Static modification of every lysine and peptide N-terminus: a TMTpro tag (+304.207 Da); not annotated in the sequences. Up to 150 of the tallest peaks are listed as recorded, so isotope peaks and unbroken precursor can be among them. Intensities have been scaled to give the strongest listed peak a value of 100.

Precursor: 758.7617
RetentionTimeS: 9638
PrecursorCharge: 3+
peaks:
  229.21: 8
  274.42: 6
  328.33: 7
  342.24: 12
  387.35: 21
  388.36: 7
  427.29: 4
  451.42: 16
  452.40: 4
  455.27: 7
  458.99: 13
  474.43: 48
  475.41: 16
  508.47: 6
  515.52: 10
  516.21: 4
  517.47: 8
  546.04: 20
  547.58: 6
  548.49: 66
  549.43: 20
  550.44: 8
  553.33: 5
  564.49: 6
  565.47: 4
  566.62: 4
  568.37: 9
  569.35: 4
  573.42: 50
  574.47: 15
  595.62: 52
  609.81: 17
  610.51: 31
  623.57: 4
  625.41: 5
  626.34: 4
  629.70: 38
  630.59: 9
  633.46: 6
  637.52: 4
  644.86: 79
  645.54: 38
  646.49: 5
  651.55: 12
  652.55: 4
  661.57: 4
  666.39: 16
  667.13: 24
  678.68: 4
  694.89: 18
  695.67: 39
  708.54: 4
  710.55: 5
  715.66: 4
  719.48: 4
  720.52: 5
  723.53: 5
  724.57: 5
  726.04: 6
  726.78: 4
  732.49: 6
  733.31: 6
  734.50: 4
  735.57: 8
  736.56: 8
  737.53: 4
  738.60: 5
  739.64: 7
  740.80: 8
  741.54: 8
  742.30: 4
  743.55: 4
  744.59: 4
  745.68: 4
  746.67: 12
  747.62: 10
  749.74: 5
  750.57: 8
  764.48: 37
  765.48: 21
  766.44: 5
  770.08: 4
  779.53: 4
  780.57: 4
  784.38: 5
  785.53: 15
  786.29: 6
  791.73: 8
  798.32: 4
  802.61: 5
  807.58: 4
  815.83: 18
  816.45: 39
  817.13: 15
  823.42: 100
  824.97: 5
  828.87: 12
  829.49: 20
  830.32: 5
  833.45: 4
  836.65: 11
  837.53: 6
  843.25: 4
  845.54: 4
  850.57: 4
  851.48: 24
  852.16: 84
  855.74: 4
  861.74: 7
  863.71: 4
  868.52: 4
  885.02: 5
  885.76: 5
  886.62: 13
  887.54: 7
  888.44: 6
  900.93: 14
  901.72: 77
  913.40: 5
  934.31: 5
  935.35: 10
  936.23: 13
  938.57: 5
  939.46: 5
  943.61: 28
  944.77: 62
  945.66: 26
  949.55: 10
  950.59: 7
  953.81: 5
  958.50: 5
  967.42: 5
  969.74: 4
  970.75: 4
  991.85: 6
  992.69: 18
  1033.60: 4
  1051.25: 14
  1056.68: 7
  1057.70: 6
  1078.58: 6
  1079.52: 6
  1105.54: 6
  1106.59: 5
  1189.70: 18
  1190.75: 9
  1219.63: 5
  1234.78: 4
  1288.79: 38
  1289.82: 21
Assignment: NMTIPEDILGEIAVSIVR [0.99]
Calculated mass: 2273.2626 Da; Mass error: +0.3 ppm; Bond coverage: 9 of 17; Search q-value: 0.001; Protein's organism: Homo sapiens; Observed mass: 2273.263 Da; Order taken from the database: N1-T3, P5-D7, E11-A13, I16-R18
Peak annotations: b(15)++ 944.77; y(5) 573.42; y(4) 474.43; b(4) 764.48; y(9) 943.61; b(13)++ 851.48; b(4) isotope 765.48; y(3) 387.35; b(10)++ 694.89; y(4) isotope 475.41; b(9)++ 666.39; y(5) isotope 574.47; b(14)++ 900.93; y(8) 886.62; b(3) 651.55; y(3) isotope 388.36; y(8) isotope 887.54; y(10) 1056.68; b(7) 1105.54; b(3) isotope 652.55

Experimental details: Biological source: Homo sapiens. Sample details: strain: HEK293T; material: cultured cells; extract: AHA-labelled newly synthesized proteins, streptavidin enrichment. The digestion used trypsin. The peptide ions were fragmented by CID; the mass spectrometer was Orbitrap Fusion Lumos. Fragments were measured at unit resolution, so match them within 0.5 m/z.